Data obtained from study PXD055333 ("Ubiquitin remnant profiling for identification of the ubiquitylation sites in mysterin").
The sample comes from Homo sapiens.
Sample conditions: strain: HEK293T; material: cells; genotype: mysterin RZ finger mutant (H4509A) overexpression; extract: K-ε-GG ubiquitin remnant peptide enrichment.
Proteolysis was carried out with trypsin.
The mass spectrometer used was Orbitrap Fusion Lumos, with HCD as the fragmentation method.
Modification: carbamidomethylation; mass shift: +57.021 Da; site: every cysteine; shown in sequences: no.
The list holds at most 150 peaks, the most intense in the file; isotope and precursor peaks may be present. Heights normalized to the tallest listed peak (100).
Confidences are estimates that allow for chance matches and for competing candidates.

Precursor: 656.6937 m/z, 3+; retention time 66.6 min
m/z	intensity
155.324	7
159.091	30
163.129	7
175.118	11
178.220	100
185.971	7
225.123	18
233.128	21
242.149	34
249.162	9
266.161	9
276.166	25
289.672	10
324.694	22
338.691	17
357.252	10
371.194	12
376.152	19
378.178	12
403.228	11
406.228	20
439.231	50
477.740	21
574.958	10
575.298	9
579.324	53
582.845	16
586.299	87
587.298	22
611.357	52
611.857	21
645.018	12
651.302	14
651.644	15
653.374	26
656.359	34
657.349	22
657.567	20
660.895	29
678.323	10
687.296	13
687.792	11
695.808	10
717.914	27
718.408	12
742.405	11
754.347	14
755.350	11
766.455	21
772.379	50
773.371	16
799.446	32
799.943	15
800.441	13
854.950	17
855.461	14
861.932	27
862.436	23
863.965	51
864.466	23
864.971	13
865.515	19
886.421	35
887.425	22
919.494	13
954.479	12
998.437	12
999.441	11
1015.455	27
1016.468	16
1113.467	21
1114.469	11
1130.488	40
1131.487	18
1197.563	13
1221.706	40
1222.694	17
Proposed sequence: LQEYNVGGK(gg)VIHLVER - secure
Modified residues: a diglycine remnant of ubiquitin on K9 | Molecular formula: C87H142N26O26 | Monoisotopic mass: 1967.0589 Da | Error: +0.2 ppm | Explained intensity: 31% | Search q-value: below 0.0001 | Protein: Large proline-rich protein BAG6 (BAG6, P46379) | Protein positions: 72-87 | Organism: Homo sapiens | Precursor neutral mass: 1967.059 Da | Stretches of unproven order: L1-Q2, G8-K9, H12-L13, V14-E15
Assigned peaks:
- 175.118: y1
- 225.123: b2-NH3
- 242.149: b2
- 371.194: b3
- 403.228: y3
- 582.845: y9^2
- 611.357: y10^2
- 611.857: y10^2 isotope
- 653.374: y5
- 660.895: y11^2
- 717.914: y12^2
- 766.455: y6
- 799.446: y13^2
- 799.943: y13^2 isotope
- 800.441: y13^2 2nd isotope
- 854.950: y14-H2O^2
- 863.965: y14^2
- 864.466: y14^2 isotope
- 864.971: y14^2 2nd isotope
- 865.515: y7
- 919.494: y15-NH3^2
- 1221.706: y10